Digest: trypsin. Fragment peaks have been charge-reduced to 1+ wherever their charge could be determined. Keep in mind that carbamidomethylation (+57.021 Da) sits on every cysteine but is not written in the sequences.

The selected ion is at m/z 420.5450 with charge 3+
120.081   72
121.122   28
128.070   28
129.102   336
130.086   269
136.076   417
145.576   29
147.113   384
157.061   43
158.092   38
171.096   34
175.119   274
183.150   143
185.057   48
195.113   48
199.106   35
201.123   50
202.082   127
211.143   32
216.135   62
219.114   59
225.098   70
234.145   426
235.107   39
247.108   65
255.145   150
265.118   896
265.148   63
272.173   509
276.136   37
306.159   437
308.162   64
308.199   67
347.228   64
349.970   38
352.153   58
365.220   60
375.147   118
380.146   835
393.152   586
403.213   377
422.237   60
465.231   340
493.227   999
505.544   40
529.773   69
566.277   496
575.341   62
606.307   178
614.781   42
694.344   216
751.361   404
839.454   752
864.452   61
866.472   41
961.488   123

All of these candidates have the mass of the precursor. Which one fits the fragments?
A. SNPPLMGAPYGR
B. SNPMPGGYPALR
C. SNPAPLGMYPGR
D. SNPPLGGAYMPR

SNPPLGGAYMPR, option D. The matched b and y ions number 6 for A, 4 for B, 4 for C and 10 for D.

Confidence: firm, 99%
Peak annotations: 136.076: Y immonium, 158.092: y1-NH3, 175.119: y1, 185.057: b2-NH3, 202.082: b2, 255.145: y2-NH3, 272.173: y2, 308.199: PPL internal, 365.220: PPLG internal, 403.213: y3, 422.237: NPPL internal, 529.773: y10++, 566.277: y4, 694.344: b8, 751.361: y7, 864.452: y8, 961.488: y9